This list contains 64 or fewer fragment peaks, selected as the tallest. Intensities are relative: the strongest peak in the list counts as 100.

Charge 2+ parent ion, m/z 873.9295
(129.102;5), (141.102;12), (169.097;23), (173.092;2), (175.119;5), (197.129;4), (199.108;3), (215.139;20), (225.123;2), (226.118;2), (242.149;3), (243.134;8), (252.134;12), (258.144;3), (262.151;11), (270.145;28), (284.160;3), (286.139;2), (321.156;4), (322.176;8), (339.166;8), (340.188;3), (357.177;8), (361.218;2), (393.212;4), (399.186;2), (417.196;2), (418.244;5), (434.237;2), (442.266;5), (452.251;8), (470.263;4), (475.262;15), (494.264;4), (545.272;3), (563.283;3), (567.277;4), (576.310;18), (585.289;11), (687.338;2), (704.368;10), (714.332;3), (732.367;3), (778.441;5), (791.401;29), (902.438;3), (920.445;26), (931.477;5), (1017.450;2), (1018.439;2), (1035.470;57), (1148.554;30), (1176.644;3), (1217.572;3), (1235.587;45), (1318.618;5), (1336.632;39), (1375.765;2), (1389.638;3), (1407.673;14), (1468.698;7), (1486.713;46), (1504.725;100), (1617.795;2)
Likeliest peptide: ELPATSLDESQTGGVSR [very strong]
Mods: none; Chemical formula: C71H119N21O30; Calculated mass: 1745.8432 Da; Precursor mass error: +0.7 ppm; Backbone bonds with an ion: 16 of 16; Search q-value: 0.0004; Measured neutral mass: 1745.844 Da
Peaks accounted for:
int. PA-28: 141.102
int. PA: 169.097
int. AT: 173.092
y1: 175.119
a2: 215.139
b2-18: 225.123
b2: 243.134
int. PAT-18: 252.134
y2: 262.151
int. PAT: 270.145
b3-18: 322.176
b3: 340.188
int. PATS: 357.177
y3: 361.218
b4-18: 393.212
int. TSLD: 417.196
y4: 418.244
int. PATSL: 470.263
y5: 475.262
b5-18: 494.264
y6: 576.310
int. PATSLD: 585.289
y7-17: 687.338
y7: 704.368
y8: 791.401
y9-18: 902.438
y9: 920.445
y10-17: 1018.439
y10: 1035.470
y11: 1148.554
y12-18: 1217.572
y12: 1235.587
y13-18: 1318.618
y13: 1336.632
y14: 1407.673
y15-18: 1486.713
y15: 1504.725
y16: 1617.795

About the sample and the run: Organism(s): Verticillium dahliae JR2. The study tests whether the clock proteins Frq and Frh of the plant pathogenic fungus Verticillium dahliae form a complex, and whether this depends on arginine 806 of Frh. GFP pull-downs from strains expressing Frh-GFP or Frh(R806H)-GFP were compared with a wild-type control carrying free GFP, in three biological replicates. Experimental condition: strain: JR2; material: mycelium; medium: simulated xylem medium; time: 2 days; extract: GFP pull-down eluate. The enzyme used for digestion was trypsin. Instrument = Q Exactive HF. Charge deconvolution was applied to those fragments whose charge was readable.